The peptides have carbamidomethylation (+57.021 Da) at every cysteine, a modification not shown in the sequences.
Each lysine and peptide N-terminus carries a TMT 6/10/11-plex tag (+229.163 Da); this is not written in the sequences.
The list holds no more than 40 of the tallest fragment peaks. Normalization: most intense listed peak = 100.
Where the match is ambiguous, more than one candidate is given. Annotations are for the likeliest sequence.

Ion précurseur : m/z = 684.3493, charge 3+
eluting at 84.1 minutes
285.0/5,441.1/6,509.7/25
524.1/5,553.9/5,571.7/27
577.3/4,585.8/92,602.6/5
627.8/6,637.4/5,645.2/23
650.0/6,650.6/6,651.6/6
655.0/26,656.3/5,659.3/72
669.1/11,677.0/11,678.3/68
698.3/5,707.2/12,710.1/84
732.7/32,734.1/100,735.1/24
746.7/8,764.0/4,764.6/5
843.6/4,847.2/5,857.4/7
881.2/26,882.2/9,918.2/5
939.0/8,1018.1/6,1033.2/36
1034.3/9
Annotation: 441.1 y6^2, 509.7 y7^2, 524.1 y3, 585.8 b8^2, 602.6 y9^2, 659.3 b9^2, 678.3 prec-H2O^3, 734.1 y5, 735.1 y5 13C, 847.2 b5, 857.4 b12^2, 881.2 y6, 882.2 y6 13C, 918.2 b6, 939.0 b13^2, 1033.2 b7, 1034.3 b7 13C
Top candidate: ENIFNADHFPLWYR
P(correct): 0.99
Next best: none close
Chemical formula: C95[13C]4H136N23[15N]O24; Precursor error: -0.2 ppm; Bond coverage: 8 of 13; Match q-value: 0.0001; Protein: Voltage-dependent calcium channel subunit alpha-2/delta-3 (Cacna2d3, Q9Z1L5); Position in protein: 758-771; Taxon: Mus musculus; Observed mass: 2050.026 Da

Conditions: Sample from Mus musculus. The digesting enzyme was trypsin. Note that fragmentation was by CID. Expect fragment mass errors of up to 0.5 m/z.